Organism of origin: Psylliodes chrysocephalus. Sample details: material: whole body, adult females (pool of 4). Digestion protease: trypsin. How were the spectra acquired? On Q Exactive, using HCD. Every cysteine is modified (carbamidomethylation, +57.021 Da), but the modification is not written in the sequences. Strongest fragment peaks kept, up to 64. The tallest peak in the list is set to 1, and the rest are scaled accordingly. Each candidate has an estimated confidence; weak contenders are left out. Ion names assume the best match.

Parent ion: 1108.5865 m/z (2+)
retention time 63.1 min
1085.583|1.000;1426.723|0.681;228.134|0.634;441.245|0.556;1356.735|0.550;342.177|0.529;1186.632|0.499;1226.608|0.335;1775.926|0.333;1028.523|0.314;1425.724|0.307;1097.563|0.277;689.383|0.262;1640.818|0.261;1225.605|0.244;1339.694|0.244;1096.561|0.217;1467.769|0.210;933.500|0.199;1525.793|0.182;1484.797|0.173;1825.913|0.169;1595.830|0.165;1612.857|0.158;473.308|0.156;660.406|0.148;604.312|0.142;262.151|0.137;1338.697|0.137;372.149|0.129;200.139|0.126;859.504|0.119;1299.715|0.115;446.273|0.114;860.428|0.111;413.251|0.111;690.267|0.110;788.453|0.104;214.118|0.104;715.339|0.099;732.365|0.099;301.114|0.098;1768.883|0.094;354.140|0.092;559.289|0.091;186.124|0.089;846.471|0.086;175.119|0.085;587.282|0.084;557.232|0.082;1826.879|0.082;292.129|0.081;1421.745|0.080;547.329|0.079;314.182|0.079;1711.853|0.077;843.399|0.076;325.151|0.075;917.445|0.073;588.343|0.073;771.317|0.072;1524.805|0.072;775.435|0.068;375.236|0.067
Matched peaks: none
Plausible peptides: no confident match